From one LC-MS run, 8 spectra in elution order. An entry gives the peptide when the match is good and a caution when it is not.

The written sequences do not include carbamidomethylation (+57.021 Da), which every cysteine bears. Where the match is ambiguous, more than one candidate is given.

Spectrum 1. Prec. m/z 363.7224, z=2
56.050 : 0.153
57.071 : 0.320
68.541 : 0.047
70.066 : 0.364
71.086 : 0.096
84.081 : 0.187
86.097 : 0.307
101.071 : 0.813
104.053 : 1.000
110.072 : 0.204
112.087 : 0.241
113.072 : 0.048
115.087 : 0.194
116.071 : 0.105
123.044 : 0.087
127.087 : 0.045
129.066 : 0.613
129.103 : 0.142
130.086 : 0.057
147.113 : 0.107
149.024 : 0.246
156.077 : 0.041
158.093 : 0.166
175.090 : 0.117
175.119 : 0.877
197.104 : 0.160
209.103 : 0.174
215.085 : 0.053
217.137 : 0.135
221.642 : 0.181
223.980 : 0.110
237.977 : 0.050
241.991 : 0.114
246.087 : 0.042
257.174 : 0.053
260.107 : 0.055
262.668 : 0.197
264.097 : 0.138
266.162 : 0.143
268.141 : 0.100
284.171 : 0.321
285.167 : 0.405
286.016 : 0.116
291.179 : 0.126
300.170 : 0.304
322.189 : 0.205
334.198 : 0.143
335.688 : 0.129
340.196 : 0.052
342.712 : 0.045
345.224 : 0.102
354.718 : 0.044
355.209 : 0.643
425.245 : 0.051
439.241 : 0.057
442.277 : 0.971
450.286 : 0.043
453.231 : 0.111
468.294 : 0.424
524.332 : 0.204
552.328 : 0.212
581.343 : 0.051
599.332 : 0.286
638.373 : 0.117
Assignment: AGRPGIR
ID confidence: tentative
Peak annotations:
56.050 : 0.153 none
57.071 : 0.320 none
68.541 : 0.047 none
70.066 : 0.364 immonium P
71.086 : 0.096 none
84.081 : 0.187 none
86.097 : 0.307 immonium L/I
101.071 : 0.813 a2
104.053 : 1.000 none
110.072 : 0.204 none
112.087 : 0.241 immonium R-17
113.072 : 0.048 none
115.087 : 0.194 none
116.071 : 0.105 none
123.044 : 0.087 none
127.087 : 0.045 none
129.066 : 0.613 b2
129.103 : 0.142 none
130.086 : 0.057 none
147.113 : 0.107 none
149.024 : 0.246 none
156.077 : 0.041 none
158.093 : 0.166 y1-17
175.090 : 0.117 none
175.119 : 0.877 y1
197.104 : 0.160 none
209.103 : 0.174 none
215.085 : 0.053 none
217.137 : 0.135 none
221.642 : 0.181 y4^2+
223.980 : 0.110 none
237.977 : 0.050 none
241.991 : 0.114 none
246.087 : 0.042 none
257.174 : 0.053 a3
260.107 : 0.055 none
262.668 : 0.197 none
264.097 : 0.138 none
266.162 : 0.143 none
268.141 : 0.100 b3-17
284.171 : 0.321 none
285.167 : 0.405 b3
286.016 : 0.116 none
291.179 : 0.126 y5-17^2+
300.170 : 0.304 none
322.189 : 0.205 none
334.198 : 0.143 none
335.688 : 0.129 none
340.196 : 0.052 none
342.712 : 0.045 none
345.224 : 0.102 y3
354.718 : 0.044 prec-18^2+
355.209 : 0.643 prec-17^2+
425.245 : 0.051 none
439.241 : 0.057 b5
442.277 : 0.971 y4
450.286 : 0.043 none
453.231 : 0.111 none
468.294 : 0.424 none
524.332 : 0.204 a6
552.328 : 0.212 b6
581.343 : 0.051 none
599.332 : 0.286 none
638.373 : 0.117 y6-17

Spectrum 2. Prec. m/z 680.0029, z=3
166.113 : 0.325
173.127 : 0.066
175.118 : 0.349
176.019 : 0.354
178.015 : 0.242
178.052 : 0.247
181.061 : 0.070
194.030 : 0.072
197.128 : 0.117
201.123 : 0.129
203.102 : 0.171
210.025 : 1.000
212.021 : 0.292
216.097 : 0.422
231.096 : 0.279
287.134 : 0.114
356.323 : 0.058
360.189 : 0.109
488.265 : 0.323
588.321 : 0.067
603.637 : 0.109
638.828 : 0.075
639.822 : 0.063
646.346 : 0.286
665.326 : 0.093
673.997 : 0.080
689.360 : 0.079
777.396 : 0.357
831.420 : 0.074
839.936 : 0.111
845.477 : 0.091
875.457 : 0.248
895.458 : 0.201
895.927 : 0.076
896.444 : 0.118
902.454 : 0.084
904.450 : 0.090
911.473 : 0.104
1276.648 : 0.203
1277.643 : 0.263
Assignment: TEETDGYRAVQVTAGERR
ID confidence: fairly confident
PTMs: none | Mass error: -0.3 ppm
Peak annotations:
166.113 : 0.325 y2^2+
173.127 : 0.066 none
175.118 : 0.349 y1
176.019 : 0.354 none
178.015 : 0.242 none
178.052 : 0.247 none
181.061 : 0.070 none
194.030 : 0.072 none
197.128 : 0.117 none
201.123 : 0.129 none
203.102 : 0.171 a2
210.025 : 1.000 none
212.021 : 0.292 none
216.097 : 0.422 none
231.096 : 0.279 b2
287.134 : 0.114 none
356.323 : 0.058 none
360.189 : 0.109 none
488.265 : 0.323 none
588.321 : 0.067 y5
603.637 : 0.109 none
638.828 : 0.075 none
639.822 : 0.063 none
646.346 : 0.286 none
665.326 : 0.093 none
673.997 : 0.080 prec-18^3+
689.360 : 0.079 y6
777.396 : 0.357 none
831.420 : 0.074 y15-17^2+
839.936 : 0.111 y15^2+
845.477 : 0.091 none
875.457 : 0.248 none
895.458 : 0.201 none
895.927 : 0.076 none
896.444 : 0.118 none
902.454 : 0.084 none
904.450 : 0.090 y16^2+
911.473 : 0.104 none
1276.648 : 0.203 none
1277.643 : 0.263 none

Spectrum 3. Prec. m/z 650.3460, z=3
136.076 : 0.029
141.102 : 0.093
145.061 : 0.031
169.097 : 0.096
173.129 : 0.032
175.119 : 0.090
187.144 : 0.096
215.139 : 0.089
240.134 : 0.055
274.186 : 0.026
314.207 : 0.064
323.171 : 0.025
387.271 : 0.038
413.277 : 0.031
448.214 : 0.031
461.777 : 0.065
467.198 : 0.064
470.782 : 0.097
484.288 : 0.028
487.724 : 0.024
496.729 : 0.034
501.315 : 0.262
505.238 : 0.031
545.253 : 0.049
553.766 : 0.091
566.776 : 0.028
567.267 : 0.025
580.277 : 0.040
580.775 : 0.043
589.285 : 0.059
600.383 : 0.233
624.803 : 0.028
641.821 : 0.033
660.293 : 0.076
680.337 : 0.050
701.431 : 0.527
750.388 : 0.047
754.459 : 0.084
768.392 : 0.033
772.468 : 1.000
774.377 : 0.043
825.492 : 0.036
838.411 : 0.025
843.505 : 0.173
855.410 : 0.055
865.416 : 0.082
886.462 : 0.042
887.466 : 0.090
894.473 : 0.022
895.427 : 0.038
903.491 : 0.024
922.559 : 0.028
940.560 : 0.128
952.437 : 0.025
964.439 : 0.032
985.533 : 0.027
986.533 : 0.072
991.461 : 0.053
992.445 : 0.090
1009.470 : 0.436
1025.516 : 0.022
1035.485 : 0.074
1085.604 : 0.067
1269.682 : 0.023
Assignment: GSNGLLHGTGNPAATVNLVR picked at isotope +1
ID confidence: fairly confident
PTMs: none
Peak annotations:
136.076 : 0.029 none
141.102 : 0.093 internal PA-28
145.061 : 0.031 b2
169.097 : 0.096 internal PA
173.129 : 0.032 none
175.119 : 0.090 y1
187.144 : 0.096 none
215.139 : 0.089 none
240.134 : 0.055 internal PAA
274.186 : 0.026 y2
314.207 : 0.064 none
323.171 : 0.025 none
387.271 : 0.038 y3
413.277 : 0.031 none
448.214 : 0.031 none
461.777 : 0.065 y9-18^2+
467.198 : 0.064 none
470.782 : 0.097 y9^2+
484.288 : 0.028 y4-17
487.724 : 0.024 none
496.729 : 0.034 none
501.315 : 0.262 y4
505.238 : 0.031 none
545.253 : 0.049 none
553.766 : 0.091 none
566.776 : 0.028 none
567.267 : 0.025 none
580.277 : 0.040 b13-17^2+
580.775 : 0.043 b13-17^2+ isotope
589.285 : 0.059 none
600.383 : 0.233 y5
624.803 : 0.028 none
641.821 : 0.033 none
660.293 : 0.076 none
680.337 : 0.050 none
701.431 : 0.527 y6
750.388 : 0.047 none
754.459 : 0.084 y7-18
768.392 : 0.033 none
772.468 : 1.000 y7
774.377 : 0.043 none
825.492 : 0.036 y8-18
838.411 : 0.025 none
843.505 : 0.173 y8
855.410 : 0.055 none
865.416 : 0.082 none
886.462 : 0.042 none
887.466 : 0.090 b19^2+
894.473 : 0.022 none
895.427 : 0.038 none
903.491 : 0.024 none
922.559 : 0.028 none
940.560 : 0.128 y9
952.437 : 0.025 none
964.439 : 0.032 none
985.533 : 0.027 none
986.533 : 0.072 none
991.461 : 0.053 b11-17
992.445 : 0.090 none
1009.470 : 0.436 none
1025.516 : 0.022 none
1035.485 : 0.074 none
1085.604 : 0.067 none
1269.682 : 0.023 y13

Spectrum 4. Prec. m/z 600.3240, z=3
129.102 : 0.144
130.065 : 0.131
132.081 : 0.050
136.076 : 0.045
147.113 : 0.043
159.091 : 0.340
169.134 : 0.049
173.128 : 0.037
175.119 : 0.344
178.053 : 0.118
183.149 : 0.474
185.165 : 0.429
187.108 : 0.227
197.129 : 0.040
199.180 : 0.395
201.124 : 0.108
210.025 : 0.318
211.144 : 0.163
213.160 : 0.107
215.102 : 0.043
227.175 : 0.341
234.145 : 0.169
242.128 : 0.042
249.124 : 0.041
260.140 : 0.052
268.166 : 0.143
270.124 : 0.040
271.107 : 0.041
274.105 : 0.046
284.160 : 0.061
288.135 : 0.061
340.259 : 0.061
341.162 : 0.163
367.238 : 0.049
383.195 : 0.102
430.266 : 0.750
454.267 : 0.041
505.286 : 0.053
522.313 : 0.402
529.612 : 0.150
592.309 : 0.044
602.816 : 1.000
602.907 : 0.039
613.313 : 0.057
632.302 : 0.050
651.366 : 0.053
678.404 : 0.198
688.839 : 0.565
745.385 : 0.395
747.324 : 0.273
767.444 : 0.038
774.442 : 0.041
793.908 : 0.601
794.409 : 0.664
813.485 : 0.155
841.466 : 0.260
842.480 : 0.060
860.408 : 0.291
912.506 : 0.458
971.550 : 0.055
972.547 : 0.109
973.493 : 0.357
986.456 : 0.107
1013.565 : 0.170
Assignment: VIPIGDPQRGDVMVFR
ID confidence: leaning
Peak annotations:
129.102 : 0.144 none
130.065 : 0.131 none
132.081 : 0.050 none
136.076 : 0.045 none
147.113 : 0.043 none
159.091 : 0.340 none
169.134 : 0.049 none
173.128 : 0.037 none
175.119 : 0.344 y1
178.053 : 0.118 none
183.149 : 0.474 none
185.165 : 0.429 a2
187.108 : 0.227 none
197.129 : 0.040 none
199.180 : 0.395 none
201.124 : 0.108 none
210.025 : 0.318 none
211.144 : 0.163 none
213.160 : 0.107 b2
215.102 : 0.043 none
227.175 : 0.341 none
234.145 : 0.169 none
242.128 : 0.042 none
249.124 : 0.041 none
260.140 : 0.052 none
268.166 : 0.143 internal PIG
270.124 : 0.040 none
271.107 : 0.041 none
274.105 : 0.046 none
284.160 : 0.061 none
288.135 : 0.061 none
340.259 : 0.061 none
341.162 : 0.163 none
367.238 : 0.049 none
383.195 : 0.102 internal PIGD
430.266 : 0.750 none
454.267 : 0.041 none
505.286 : 0.053 none
522.313 : 0.402 none
529.612 : 0.150 y14^3+
592.309 : 0.044 none
602.816 : 1.000 y10^2+
602.907 : 0.039 none
613.313 : 0.057 none
632.302 : 0.050 none
651.366 : 0.053 y5
678.404 : 0.198 none
688.839 : 0.565 y12^2+
745.385 : 0.395 y13^2+
747.324 : 0.273 none
767.444 : 0.038 none
774.442 : 0.041 none
793.908 : 0.601 y14^2+
794.409 : 0.664 y14^2+ isotope
813.485 : 0.155 none
841.466 : 0.260 none
842.480 : 0.060 none
860.408 : 0.291 none
912.506 : 0.458 none
971.550 : 0.055 none
972.547 : 0.109 none
973.493 : 0.357 none
986.456 : 0.107 none
1013.565 : 0.170 none
Likely co-fragmented peptide: LLLIDDNLDR, 2+, precursor 600.34. Ions: 227.175 b2, 340.259 b3, 632.302 y5, 747.324 y6, 860.408 y7, 973.493 y8

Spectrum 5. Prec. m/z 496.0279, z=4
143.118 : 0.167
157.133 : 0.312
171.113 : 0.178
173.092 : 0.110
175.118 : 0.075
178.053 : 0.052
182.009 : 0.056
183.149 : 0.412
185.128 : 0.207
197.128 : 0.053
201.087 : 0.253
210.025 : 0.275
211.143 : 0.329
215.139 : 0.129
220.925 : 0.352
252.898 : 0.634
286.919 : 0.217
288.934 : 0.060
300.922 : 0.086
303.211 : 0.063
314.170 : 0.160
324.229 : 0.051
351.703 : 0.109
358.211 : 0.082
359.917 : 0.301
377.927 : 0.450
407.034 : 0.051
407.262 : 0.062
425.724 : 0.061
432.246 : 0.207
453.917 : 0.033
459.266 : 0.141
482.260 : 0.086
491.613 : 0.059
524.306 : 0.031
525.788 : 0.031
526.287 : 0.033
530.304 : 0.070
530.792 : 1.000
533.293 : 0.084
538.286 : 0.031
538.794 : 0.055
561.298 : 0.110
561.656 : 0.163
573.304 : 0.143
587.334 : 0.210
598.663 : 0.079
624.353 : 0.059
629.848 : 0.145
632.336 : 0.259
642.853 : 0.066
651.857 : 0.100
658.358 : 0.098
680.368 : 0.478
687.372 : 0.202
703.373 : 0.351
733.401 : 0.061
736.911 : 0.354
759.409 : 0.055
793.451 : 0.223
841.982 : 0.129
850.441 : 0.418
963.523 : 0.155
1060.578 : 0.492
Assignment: no reliable match

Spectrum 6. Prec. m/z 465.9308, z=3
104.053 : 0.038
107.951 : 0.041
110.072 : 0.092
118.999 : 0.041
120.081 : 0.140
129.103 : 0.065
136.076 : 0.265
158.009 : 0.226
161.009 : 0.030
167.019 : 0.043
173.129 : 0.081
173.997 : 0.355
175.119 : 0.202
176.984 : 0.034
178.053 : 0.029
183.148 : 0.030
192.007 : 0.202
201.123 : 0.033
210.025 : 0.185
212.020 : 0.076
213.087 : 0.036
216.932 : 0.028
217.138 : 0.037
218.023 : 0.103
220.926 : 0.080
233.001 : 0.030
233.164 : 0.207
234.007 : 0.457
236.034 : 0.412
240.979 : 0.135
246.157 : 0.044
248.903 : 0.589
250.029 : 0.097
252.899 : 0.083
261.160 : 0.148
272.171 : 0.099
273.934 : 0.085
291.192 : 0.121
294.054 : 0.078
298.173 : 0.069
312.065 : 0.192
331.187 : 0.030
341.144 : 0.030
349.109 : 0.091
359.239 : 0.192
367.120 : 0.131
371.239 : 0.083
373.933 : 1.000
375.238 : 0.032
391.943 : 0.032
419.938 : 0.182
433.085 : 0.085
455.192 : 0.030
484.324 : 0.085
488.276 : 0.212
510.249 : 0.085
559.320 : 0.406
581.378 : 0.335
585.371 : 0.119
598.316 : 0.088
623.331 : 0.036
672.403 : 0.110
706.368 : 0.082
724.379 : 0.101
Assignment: MLHQLTLAEIAR
ID confidence: confident
PTMs: none | Mass error: +0.1 ppm
Peak annotations:
104.053 : 0.038 immonium M
107.951 : 0.041 none
110.072 : 0.092 immonium H
118.999 : 0.041 none
120.081 : 0.140 none
129.103 : 0.065 none
136.076 : 0.265 none
158.009 : 0.226 none
161.009 : 0.030 none
167.019 : 0.043 none
173.129 : 0.081 none
173.997 : 0.355 none
175.119 : 0.202 y1
176.984 : 0.034 none
178.053 : 0.029 none
183.148 : 0.030 none
192.007 : 0.202 none
201.123 : 0.033 none
210.025 : 0.185 none
212.020 : 0.076 none
213.087 : 0.036 none
216.932 : 0.028 none
217.138 : 0.037 a2
218.023 : 0.103 none
220.926 : 0.080 none
233.001 : 0.030 none
233.164 : 0.207 none
234.007 : 0.457 none
236.034 : 0.412 none
240.979 : 0.135 none
246.157 : 0.044 y2
248.903 : 0.589 none
250.029 : 0.097 none
252.899 : 0.083 none
261.160 : 0.148 none
272.171 : 0.099 none
273.934 : 0.085 none
291.192 : 0.121 none
294.054 : 0.078 none
298.173 : 0.069 none
312.065 : 0.192 none
331.187 : 0.030 none
341.144 : 0.030 none
349.109 : 0.091 none
359.239 : 0.192 y3
367.120 : 0.131 none
371.239 : 0.083 none
373.933 : 1.000 none
375.238 : 0.032 none
391.943 : 0.032 none
419.938 : 0.182 none
433.085 : 0.085 none
455.192 : 0.030 none
484.324 : 0.085 none
488.276 : 0.212 none
510.249 : 0.085 b4
559.320 : 0.406 y5
581.378 : 0.335 none
585.371 : 0.119 none
598.316 : 0.088 none
623.331 : 0.036 b5
672.403 : 0.110 y6
706.368 : 0.082 b6-18
724.379 : 0.101 b6

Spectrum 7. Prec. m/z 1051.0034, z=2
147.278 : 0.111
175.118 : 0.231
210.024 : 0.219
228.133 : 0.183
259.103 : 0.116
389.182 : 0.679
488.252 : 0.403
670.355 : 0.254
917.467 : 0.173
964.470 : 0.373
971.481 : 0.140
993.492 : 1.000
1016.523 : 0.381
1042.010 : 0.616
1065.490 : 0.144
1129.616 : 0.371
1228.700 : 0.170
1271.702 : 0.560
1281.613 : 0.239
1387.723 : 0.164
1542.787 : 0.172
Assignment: unassigned

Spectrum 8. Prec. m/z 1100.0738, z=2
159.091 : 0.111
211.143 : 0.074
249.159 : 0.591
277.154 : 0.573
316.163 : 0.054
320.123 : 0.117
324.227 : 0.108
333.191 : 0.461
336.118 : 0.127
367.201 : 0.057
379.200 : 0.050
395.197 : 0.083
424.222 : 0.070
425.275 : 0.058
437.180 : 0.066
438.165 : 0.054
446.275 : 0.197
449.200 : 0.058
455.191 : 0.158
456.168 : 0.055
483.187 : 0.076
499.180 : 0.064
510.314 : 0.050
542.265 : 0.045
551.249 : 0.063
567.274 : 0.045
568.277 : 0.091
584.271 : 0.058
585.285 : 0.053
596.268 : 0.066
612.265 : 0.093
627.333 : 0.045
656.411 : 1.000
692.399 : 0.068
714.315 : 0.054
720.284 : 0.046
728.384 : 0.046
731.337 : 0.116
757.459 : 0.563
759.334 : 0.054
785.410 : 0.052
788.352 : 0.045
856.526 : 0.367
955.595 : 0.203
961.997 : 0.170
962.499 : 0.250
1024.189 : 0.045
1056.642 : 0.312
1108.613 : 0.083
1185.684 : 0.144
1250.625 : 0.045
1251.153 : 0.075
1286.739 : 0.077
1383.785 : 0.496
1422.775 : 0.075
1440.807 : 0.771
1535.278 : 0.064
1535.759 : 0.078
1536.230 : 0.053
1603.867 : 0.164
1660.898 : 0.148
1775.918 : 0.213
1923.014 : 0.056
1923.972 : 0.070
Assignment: unidentified

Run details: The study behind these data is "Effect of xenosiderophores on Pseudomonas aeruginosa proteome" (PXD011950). Material from Pseudomonas aeruginosa PAO1 was analysed. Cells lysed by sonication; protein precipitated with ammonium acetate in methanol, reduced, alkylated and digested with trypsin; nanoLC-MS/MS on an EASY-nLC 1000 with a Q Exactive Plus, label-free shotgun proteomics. Sample conditions: strain: PAO1; material: cell lysate; medium: iron-starvation medium. Cleaved with trypsin.